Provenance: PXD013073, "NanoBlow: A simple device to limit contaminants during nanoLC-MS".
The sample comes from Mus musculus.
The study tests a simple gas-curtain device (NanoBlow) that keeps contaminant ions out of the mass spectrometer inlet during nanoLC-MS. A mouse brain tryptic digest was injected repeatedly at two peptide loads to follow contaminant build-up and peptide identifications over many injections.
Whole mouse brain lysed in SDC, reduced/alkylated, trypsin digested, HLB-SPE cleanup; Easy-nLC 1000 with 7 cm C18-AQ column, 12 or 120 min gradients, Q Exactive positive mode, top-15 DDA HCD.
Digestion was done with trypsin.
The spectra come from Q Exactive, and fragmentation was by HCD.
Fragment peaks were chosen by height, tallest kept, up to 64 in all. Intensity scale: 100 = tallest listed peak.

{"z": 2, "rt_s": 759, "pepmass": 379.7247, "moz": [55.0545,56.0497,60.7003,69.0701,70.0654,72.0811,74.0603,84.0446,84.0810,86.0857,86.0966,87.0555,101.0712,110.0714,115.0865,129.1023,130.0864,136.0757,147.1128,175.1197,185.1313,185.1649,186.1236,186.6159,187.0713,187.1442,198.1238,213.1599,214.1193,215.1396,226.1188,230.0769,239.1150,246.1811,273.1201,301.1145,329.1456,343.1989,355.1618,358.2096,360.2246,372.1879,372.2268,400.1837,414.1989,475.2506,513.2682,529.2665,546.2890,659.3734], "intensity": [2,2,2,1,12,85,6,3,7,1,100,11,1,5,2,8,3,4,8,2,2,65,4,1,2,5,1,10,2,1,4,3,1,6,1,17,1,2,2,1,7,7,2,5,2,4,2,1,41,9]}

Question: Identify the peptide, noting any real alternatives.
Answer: VIADNVK (very high, 99%)

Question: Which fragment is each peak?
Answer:
147.1128 → y1+
246.1811 → y2+
360.2246 → y3+
475.2506 → y4+
546.2890 → y5+
659.3734 → y6+
213.1599 → b2+
513.2682 → b5+
129.1023 → y1-H2O+
130.0864 → y1-NH3+
343.1989 → y3-NH3+
529.2665 → y5-NH3+
185.1649 → a2+
186.1236 → internal NV-CO
187.0713 → internal AD
214.1193 → internal NV
230.0769 → internal DN
301.1145 → internal ADN
329.1456 → internal DNV
400.1837 → internal ADNV
414.1989 → internal IADN
72.0811 → imm. V
84.0810 → imm. K-NH3
86.0966 → imm. L/I
87.0555 → imm. N

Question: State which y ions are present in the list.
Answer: y1, y2, y3, y4, y5 and y6.

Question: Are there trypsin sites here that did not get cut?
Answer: There are none.